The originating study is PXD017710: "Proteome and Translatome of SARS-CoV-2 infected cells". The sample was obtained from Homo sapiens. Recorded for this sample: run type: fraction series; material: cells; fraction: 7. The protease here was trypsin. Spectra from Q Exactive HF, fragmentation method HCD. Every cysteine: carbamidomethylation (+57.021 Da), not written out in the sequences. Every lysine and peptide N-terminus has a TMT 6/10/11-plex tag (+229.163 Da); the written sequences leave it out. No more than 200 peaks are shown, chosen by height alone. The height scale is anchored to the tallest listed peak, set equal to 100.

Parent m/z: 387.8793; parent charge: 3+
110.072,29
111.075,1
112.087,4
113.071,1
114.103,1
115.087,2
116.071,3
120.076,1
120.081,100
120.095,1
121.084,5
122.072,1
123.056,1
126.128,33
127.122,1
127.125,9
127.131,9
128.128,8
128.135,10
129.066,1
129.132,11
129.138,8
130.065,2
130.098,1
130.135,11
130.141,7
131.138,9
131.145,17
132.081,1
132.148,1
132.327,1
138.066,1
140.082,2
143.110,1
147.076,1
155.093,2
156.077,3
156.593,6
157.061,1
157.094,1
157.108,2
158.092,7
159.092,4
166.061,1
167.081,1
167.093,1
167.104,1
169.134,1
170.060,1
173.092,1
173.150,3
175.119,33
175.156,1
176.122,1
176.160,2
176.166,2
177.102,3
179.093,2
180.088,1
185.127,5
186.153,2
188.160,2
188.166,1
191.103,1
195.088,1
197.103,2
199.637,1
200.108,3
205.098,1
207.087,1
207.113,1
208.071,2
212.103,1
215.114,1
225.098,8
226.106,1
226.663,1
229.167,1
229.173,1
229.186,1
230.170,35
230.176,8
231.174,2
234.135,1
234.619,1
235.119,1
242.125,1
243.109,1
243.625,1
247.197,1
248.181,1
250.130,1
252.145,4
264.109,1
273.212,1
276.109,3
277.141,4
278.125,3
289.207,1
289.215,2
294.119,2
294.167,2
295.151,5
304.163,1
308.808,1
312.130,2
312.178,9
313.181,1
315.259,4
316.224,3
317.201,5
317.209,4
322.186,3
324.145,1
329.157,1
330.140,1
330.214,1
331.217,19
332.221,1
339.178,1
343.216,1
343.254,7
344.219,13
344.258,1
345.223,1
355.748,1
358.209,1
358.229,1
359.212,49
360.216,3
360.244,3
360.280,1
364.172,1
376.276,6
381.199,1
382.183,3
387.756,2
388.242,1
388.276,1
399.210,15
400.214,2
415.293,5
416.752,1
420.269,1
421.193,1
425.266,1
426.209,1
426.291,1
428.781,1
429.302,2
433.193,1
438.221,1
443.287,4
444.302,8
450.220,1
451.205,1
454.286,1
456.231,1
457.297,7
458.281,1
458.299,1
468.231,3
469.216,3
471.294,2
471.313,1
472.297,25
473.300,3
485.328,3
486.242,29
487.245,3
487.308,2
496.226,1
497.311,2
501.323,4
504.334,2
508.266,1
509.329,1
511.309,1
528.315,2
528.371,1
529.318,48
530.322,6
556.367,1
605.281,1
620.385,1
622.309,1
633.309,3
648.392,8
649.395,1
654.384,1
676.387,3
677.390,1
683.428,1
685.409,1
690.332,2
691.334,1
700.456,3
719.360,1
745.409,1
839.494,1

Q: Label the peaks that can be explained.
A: H immonium (110.07) | H immonium iso1 (111.08) | R-NH3 immonium (112.09) | F immonium (120.08) | F immonium iso1 (121.08) | tag reporter (126.13) | tag reporter (127.12) | tag reporter (127.13) | tag reporter (127.13) | tag reporter (128.13) | tag reporter (128.14) | tag reporter (129.13) | tag reporter (129.14) | tag reporter (130.14) | tag reporter (130.14) | tag reporter (131.14) | tag reporter (131.15) | tag reporter iso1 (132.15) | y2(2+) (156.59) | y2(2+) iso1 (157.09) | y1-H2O (157.11) | y1-NH3 (158.09) | y1 (175.12) | y1 iso1 (176.12) | int GF-CO (177.10) | y3-H2O(2+) (191.10) | int SH-CO (197.10) | y3(2+) (200.11) | int GF (205.10) | int SH-H2O (207.09) | int SH (225.10) | tag ion (230.17) | tag ion iso1 (231.17) | y4-H2O(2+) (234.62) | y4(2+) (243.63) | int SSH-H2O (294.12) | y2-H2O (294.17) | y2-NH3 (295.15) | int SSH (312.13) | y2 (312.18) | y2 iso1 (313.18) | a1 (331.22) | a1 iso1 (332.22) | b1 (359.21) | b1 iso1 (360.22) | y3-H2O (381.20) | y3-NH3 (382.18) | y3 (399.21) | y3 iso1 (400.21) | a2 (444.30) | b2-H2O (454.29) | y4-H2O (468.23) | y4-NH3 (469.22) | b2 (472.30) | b2 iso1 (473.30) | y4 (486.24) | y4 iso1 (487.25) | a3 (501.32) | b3-H2O (511.31) | b3 (529.32) | b3 iso1 (530.32) | y5 (633.31) | a4 (648.39) | a4 iso1 (649.40) | b4 (676.39) | b4 iso1 (677.39) | y6 (690.33) | y6 iso1 (691.33) | b5-H2O (745.41)

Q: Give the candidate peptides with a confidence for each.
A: ELGFSSHR
P(correct): 0.99